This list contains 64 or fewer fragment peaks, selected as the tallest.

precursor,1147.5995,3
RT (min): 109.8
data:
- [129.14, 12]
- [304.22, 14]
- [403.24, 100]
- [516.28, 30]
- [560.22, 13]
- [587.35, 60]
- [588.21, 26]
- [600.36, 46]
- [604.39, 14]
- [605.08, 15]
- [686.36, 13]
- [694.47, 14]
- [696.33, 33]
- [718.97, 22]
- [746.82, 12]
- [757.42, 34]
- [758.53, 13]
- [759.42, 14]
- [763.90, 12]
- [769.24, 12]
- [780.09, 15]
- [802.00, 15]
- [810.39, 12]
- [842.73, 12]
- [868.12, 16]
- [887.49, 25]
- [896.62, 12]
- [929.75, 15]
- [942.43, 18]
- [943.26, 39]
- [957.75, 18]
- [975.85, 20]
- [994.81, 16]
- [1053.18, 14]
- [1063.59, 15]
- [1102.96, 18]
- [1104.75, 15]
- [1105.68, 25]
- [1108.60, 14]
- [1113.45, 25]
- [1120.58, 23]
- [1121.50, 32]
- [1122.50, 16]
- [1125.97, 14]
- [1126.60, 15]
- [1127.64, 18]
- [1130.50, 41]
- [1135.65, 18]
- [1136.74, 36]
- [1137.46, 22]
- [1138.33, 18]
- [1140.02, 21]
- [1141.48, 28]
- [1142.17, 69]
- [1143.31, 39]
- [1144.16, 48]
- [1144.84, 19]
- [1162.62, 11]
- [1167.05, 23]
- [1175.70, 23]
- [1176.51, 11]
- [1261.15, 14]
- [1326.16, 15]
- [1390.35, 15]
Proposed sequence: AAAPLKAAEDAVVLDTTELDAEAAFAEAVAIVER, 0.90
Modified residues: none
Error: +1.3 ppm
Backbone bonds with an ion: 11 of 33
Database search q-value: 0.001
From protein: Cytidylate kinase (cmk, A0AAX3WPA6)
Observed mass: 3439.777 Da
Fragment annotation: 304.22 = y2; 403.24 = y3; 516.28 = y4; 587.35 = y5; 686.36 = y6; 757.42 = y7; 1104.75 = y10; 1175.70 = y11; 1167.05 = y22(2+); 694.47 = b8; 1108.60 = b12; 604.39 = b13(2+); 588.21 = y5+i; 758.53 = y7+i; 1176.51 = y11+i

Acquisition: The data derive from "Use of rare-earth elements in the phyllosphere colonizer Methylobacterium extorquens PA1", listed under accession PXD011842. Organism of origin: Methylorubrum extorquens PA1. Recorded for this sample: strain: PA1; material: bacterial cells. Protease used: trypsin. MS instrument: Orbitrap Fusion | fragmentation: HCD. Low-resolution MS/MS; allow 0.5 m/z on fragment masses.